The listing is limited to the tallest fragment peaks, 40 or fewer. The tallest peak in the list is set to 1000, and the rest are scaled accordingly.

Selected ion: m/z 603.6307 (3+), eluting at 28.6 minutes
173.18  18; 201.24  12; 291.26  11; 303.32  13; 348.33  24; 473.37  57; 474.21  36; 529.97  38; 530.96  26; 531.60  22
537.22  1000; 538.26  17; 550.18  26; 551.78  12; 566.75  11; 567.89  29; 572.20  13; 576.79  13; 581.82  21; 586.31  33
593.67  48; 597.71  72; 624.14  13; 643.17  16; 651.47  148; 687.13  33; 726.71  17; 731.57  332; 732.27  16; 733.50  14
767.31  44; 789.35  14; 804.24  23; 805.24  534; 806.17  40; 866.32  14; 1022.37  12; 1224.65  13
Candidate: SLFC[Carbamidomethyl]DQLSAC[Carbamidomethyl]LKPGGR
Confidence: near certain, 99%
Formula: C76H125N23O24S2; Precursor error: -0.4 ppm; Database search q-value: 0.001; Precursor neutral mass: 1807.870 Da; Residues whose order the peaks leave open: S1-L2, S8-R16
Fragment ions:
348.33: b3+
473.37: y9++
529.97: y10++
537.22: y14+++
593.67: y11++
597.71: p-H2O+++
651.47: y12++
731.57: y13++
805.24: y14++

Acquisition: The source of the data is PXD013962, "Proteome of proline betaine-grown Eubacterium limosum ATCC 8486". The sample material stems from Eubacterium limosum. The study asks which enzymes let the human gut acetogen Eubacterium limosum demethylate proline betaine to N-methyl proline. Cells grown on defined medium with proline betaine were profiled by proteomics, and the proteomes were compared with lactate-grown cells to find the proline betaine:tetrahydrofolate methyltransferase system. Sample details: strain: ATCC 8486; material: cells; medium: defined medium with 50 mM proline betaine; treatment: growth substrate proline betaine. Proteins were proteolysed with trypsin. Analysis was carried out on Orbitrap Fusion. Low-resolution MS/MS; allow 0.5 m/z on fragment masses.